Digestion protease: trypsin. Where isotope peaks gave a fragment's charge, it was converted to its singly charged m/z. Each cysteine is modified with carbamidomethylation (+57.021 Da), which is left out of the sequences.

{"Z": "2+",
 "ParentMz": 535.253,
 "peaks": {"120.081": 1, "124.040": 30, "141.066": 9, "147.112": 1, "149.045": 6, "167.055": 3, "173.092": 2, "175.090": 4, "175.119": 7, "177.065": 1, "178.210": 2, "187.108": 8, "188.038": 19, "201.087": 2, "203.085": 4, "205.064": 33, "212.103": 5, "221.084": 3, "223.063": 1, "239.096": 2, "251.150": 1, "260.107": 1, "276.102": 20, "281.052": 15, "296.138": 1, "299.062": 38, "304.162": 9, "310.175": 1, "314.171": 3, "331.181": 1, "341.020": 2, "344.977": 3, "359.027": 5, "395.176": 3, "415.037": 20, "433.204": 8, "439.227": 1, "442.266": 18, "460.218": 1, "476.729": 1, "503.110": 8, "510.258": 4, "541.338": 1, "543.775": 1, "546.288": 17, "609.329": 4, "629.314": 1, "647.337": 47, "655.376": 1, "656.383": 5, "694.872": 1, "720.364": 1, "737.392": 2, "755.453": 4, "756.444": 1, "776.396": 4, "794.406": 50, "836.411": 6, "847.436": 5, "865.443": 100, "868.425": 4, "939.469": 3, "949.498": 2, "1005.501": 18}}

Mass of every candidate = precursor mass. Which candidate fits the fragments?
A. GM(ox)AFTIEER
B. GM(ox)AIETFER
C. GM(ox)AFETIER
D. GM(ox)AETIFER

Answer: A

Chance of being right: 99%
Interpreted peaks: 865.443 -> y7, 794.406 -> y6, 647.337 -> y5, 205.064 -> b2, 276.102 -> b3, 546.288 -> y4, 304.162 -> y2, 141.066 -> b2-CH4SO, 433.204 -> y3, 175.119 -> y1, 212.103 -> b3-CH4SO, 847.436 -> y7-H2O, 776.396 -> y6-H2O, 120.081 -> imm. F, 460.218 -> b5-CH4SO